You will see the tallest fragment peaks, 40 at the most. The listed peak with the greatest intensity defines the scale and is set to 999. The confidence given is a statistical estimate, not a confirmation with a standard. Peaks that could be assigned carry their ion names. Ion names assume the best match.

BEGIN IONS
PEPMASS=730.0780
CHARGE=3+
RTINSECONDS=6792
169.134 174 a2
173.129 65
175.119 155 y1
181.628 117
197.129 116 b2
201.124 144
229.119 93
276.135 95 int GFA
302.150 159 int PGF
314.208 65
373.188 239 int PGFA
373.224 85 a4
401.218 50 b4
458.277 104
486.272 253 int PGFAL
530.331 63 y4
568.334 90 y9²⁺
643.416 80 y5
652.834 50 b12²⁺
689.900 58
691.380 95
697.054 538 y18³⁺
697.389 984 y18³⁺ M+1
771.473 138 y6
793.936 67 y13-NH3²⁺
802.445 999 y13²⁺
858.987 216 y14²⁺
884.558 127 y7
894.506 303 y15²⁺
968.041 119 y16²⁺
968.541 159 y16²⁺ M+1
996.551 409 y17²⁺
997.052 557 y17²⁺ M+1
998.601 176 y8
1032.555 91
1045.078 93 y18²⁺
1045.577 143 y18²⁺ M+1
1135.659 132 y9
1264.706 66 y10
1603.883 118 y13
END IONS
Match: VPGFALPELEHNLQLLIER - 99%
Formula: C101H162N26O28
Backbone bonds with an ion: 14 of 18
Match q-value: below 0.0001
From protein: Tuftelin-interacting protein 11 (Tfip11, G3HTC0)
Taxon: Cricetulus griseus
Observed mass: 2187.212 Da
Order taken from the database: P7-L9, L16-E18

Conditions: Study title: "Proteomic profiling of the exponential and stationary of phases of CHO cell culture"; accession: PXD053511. The biological material was derived from Cricetulus griseus. The sample: strain: CHO-K1GS (non-antibody producing); material: cell pellet; medium: CD FortiCHO with 4 mM L-glutamine; treatment: cycloheximide before harvest; dose: 100 µg/ml for 5 min; time: 96 h (exponential phase). Enzyme: trypsin. Acquisition details: instrument Orbitrap Eclipse, fragmentation HCD.